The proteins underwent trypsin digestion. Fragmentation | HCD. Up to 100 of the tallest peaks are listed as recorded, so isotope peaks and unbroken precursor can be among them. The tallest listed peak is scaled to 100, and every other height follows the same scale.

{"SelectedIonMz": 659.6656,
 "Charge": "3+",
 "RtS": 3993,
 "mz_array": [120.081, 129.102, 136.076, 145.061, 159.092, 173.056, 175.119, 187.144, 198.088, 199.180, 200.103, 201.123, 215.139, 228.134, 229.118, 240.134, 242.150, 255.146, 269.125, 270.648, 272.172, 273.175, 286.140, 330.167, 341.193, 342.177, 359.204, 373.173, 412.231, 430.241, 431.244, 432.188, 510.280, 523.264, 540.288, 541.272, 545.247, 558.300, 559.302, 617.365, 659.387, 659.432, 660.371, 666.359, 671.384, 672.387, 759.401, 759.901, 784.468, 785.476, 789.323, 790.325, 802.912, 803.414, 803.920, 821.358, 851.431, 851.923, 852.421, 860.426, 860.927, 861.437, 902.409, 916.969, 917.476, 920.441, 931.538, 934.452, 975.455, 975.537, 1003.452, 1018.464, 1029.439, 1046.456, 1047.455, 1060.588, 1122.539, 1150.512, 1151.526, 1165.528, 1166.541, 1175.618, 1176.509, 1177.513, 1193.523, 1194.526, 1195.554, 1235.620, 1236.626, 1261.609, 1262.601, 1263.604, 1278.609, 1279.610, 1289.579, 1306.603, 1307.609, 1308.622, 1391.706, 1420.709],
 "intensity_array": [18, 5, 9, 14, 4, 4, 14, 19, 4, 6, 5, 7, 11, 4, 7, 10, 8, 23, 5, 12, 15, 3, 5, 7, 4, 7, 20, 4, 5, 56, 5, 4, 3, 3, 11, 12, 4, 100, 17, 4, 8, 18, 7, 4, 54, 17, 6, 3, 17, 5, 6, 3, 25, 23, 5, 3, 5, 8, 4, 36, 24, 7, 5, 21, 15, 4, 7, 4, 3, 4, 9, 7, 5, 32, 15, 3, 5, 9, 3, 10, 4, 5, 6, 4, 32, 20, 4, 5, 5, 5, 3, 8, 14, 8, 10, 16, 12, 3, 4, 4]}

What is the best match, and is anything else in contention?
1. (+43.01)-TLDSWRDEFLIQASPR (99%)

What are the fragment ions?
y1 = 175.12; y2 = 272.17; y3 = 359.20; y4 = 430.24; y5 = 558.30; y6 = 671.38; y7 = 784.47; y8 = 931.54; y9 = 1060.59; y11++ = 666.36; y12++ = 759.40; y13++ = 802.91; y14++ = 860.43; y15++ = 916.97; b1 = 145.06; b3 = 373.17; b8 = 1046.46; b9 = 1193.52; b10 = 1306.60; y2-NH3 = 255.15; y3-H2O = 341.19; y3-NH3 = 342.18; y4-H2O = 412.23; y5-H2O = 540.29; y5-NH3 = 541.27; y5-H2O++ = 270.65; b2-H2O = 240.13; b10-NH3 = 1289.58; a8 = 1018.46; a9 = 1165.53; a10 = 1278.61; int. QA = 200.10; int. LD-CO = 201.12; int. LD = 229.12; int. IQ = 242.15; int. DSWR = 545.25; immonium F = 120.08; immonium W = 159.09; y2 M+1 = 273.18; y4 M+1 = 431.24; y5 M+1 = 559.30; y6 M+1 = 672.39; y12++ M+1 = 759.90; y7 M+1 = 785.48; y13++ M+1 = 803.41; y13++ M+2 = 803.92; y14++ M+1 = 860.93; y14++ M+2 = 861.44; y15++ M+1 = 917.48; b8 M+1 = 1047.46; a9 M+1 = 1166.54; b9 M+1 = 1194.53; a10 M+1 = 1279.61; b10 M+1 = 1307.61; b10 M+2 = 1308.62

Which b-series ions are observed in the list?
b1, b3, b8, b9 and b10.

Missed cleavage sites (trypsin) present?
1, on the C-terminal side of R6.

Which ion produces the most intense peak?
The annotation at m/z 558.300 is y5, which stands for the last 5 residues (QASPR), charge 1+.